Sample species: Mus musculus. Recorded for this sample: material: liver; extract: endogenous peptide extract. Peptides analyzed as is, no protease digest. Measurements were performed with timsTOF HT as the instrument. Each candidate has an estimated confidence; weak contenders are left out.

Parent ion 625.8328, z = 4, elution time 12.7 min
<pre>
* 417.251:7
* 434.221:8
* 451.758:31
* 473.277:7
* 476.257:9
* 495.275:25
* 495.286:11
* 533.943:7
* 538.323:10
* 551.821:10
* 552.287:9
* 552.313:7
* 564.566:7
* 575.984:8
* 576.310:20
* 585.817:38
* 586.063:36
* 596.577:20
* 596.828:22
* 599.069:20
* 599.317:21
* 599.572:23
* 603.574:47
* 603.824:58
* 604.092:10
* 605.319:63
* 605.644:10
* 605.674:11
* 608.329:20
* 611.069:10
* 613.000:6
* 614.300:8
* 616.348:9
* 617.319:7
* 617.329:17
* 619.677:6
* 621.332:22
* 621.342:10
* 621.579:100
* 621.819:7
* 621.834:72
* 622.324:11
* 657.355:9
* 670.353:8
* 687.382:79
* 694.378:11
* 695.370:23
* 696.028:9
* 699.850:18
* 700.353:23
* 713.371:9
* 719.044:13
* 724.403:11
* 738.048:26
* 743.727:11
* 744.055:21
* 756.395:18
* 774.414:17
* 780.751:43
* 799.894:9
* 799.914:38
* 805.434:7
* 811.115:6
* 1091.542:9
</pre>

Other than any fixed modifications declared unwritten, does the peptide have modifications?
No modification to report.

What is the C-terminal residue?
A = alanine.

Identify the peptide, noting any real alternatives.
KSRTVDSKSLFHYRQYSAGKAA [99%]

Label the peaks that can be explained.
417.251: y5
476.257: y9++
699.850: y12++
756.395: y13++
799.914: y14++
576.310: y15+++
605.319: y16+++
687.382: b6
774.414: b7
451.758: b8++
495.275: b9++
551.821: b10++
695.370: b17+++
719.044: b18+++
738.048: b19+++
780.751: b20+++
617.319: y11-H2O++
670.353: b6-NH3
616.348: b11-H2O++
621.332: precursor-H2O++++
621.579: precursor-NH3++++
621.834: precursor-NH3++++ isotope
700.353: y12++ isotope

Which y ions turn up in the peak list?
y5, y9, y12, y13, y14, y15 and y16.

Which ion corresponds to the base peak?
The peak at m/z 621.579 comes from precursor-NH3++++, that is, the whole peptide after loss of ammonia.